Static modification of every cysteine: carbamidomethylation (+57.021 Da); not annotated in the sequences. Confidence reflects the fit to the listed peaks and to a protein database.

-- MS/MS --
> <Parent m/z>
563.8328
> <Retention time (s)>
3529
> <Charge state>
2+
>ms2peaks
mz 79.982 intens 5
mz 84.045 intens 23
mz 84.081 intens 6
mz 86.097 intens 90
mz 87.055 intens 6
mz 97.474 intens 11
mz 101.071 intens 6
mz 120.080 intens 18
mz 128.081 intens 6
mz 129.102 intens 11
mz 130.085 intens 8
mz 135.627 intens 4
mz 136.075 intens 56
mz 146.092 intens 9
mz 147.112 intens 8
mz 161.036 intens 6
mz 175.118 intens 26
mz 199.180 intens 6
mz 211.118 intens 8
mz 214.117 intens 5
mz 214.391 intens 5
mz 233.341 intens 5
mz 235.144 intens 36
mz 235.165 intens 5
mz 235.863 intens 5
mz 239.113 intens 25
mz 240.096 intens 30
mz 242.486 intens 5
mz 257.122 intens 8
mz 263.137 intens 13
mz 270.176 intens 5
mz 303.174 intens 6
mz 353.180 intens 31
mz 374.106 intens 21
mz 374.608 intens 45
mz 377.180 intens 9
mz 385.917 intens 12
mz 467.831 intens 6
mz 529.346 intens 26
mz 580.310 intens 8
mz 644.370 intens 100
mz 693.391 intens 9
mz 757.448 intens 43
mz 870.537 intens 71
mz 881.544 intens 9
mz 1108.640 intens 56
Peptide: QQLIDLIQR (99%)
Modified residues: none
Formula: C49H87N15O15
Cleavages seen: 6 of 8
Peaks accounted for:
644.37 y5
86.10 Imm-L/I
870.54 y7
757.45 y6
353.18 b3-NH3
240.10 b2-NH3
529.35 y4
175.12 y1
239.11 b2-H2O
84.05 Imm-Q-NH3
693.39 b6-H2O
257.12 b2
580.31 b5-H2O
303.17 y2
101.07 a1

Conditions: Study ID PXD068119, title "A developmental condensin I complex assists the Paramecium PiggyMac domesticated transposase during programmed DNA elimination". The sample is from Paramecium tetraurelia. The protein sample was treated with trypsin for digestion. The experiment used timsTOF Pro 2 as its mass spectrometer.